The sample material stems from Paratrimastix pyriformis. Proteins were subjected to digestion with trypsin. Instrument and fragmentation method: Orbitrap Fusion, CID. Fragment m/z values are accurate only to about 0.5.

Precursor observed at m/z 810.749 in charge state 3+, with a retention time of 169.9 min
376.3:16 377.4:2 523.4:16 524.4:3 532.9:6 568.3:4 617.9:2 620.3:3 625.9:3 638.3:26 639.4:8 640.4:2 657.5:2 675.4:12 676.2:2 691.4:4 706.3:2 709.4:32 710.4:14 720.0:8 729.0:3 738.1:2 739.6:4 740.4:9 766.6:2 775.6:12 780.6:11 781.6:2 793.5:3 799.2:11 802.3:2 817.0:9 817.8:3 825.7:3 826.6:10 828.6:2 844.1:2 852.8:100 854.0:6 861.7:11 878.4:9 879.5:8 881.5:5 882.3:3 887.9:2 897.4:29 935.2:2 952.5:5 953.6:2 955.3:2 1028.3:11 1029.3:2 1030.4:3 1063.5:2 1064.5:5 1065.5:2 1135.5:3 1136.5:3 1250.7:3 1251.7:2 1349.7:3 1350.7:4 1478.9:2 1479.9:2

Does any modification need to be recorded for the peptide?
Yes - a TMT 6/10/11-plex tag on the N-terminus and a TMT 6/10/11-plex tag on K18.

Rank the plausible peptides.
[TMT6plex]-SDITTMWADVEATAADFK[TMT6plex] [secure, 99%]

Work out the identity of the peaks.
376.3 [y(1)], 377.4 [y(1) 13C], 523.4 [y(2)], 524.4 [y(2) 13C], 620.3 [y(3)-H2O], 625.9 [b(9)++], 638.3 [y(3)], 639.4 [y(3) 13C], 691.4 [y(4)-H2O], 709.4 [y(4)], 710.4 [y(4) 13C], 775.6 [b(12)++], 780.6 [y(5)], 781.6 [y(5) 13C], 817.0 [b(13)-H2O++], 852.8 [b(14)-H2O++], 861.7 [b(14)++], 878.4 [b(6)], 881.5 [y(6)], 882.3 [y(6) 13C], 897.4 [b(15)++], 952.5 [y(7)], 953.6 [y(7) 13C], 1028.3 [b(17)++], 1135.5 [b(8)], 1250.7 [b(9)], 1251.7 [b(9) 13C], 1349.7 [b(10)]